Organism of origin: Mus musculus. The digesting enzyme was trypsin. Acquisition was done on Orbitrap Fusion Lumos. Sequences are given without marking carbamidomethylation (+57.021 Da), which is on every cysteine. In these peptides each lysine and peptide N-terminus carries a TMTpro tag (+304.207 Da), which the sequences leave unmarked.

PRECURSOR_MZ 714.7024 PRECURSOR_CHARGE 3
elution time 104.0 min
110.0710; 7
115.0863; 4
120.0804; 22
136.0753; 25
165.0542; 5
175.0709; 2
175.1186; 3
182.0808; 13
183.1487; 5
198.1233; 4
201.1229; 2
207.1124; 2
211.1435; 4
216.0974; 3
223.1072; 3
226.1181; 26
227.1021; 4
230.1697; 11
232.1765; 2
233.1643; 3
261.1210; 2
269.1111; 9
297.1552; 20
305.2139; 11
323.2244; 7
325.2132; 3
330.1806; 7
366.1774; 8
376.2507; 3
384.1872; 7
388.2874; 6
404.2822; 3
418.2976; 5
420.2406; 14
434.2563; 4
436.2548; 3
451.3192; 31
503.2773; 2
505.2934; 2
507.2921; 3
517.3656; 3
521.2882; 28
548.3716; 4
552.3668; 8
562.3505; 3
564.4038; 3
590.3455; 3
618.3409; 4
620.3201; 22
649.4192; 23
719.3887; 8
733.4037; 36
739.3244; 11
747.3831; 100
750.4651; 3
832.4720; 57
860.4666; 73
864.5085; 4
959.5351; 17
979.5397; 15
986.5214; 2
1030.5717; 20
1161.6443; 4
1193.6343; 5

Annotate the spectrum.
182.0808  y1
269.1111  y2
739.3244  y7
420.2406  b1
521.2882  b2
618.3409  b3
747.3831  b4
860.4666  b5
959.5351  b6
1030.5717  b7
1193.6343  b8
503.2773  b2-H2O
590.3455  a3
719.3887  a4
832.4720  a5
175.0709  int. SS
183.1487  int. PL-CO
198.1233  int. PQ-CO
211.1435  int. PL
226.1181  int. PQ
227.1021  int. PE
261.1210  int. YP
297.1552  int. PQA
384.1872  int. PQAS
436.2548  int. PLPQ
507.2921  int. PLPQA
136.0753  imm. Y
305.2139  whole tag

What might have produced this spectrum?
* DTPELVAYPLPQASSSY: 99%

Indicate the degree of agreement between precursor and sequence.
Error 0.0 ppm vs. calculated m/z 714.7024.

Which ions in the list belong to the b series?
b1, b2, b3, b4, b5, b6, b7 and b8.